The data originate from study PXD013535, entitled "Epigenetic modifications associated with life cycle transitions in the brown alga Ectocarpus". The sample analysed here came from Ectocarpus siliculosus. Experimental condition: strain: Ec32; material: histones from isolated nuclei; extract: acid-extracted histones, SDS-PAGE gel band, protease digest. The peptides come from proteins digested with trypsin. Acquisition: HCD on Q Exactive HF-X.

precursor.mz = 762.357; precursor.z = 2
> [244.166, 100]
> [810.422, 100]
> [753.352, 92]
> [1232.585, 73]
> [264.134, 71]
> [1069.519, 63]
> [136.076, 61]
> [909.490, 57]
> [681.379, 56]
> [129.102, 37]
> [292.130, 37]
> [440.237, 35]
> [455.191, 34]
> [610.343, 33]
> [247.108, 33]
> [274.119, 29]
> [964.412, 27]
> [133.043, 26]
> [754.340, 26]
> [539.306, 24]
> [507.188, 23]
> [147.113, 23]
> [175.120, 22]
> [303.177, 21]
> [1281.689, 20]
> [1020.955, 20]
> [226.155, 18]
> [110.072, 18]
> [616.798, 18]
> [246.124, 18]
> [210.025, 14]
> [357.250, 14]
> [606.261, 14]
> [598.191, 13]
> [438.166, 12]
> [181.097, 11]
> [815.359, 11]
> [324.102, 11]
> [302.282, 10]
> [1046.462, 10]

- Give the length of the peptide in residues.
  12 amino acid residues.

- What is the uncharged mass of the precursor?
  The expression (m/z − 1.00728) × 2 evaluates to 1522.699 Da.

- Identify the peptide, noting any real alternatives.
  QYYC(+57.02)VEAAVHQR (confidence 0.99)

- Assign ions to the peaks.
  810.422 → y7
753.352 → precursor-18(2+)
1232.585 → y10
264.134 → a2
1069.519 → y9
136.076 → Imm-Y
909.490 → y8
681.379 → y6
292.130 → b2
440.237 → y3
455.191 → b3
610.343 → y5
274.119 → b2-18
133.043 → Imm-C(cam)
539.306 → y4
175.120 → y1
303.177 → y2
110.072 → Imm-H
616.798 → y10(2+)
598.191 → b4-17
438.166 → b3-17
324.102 → internal-YC(+57.02)

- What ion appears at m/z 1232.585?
  The peak at m/z 1232.585 is assigned to y10, which represents the last 10 residues (YCVEAAVHQR), charge 1+.

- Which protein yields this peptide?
  40S ribosomal protein S26 (Esi_0072_0068, D8LSF3), residues 71 to 82.

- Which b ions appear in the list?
  b2 and b3.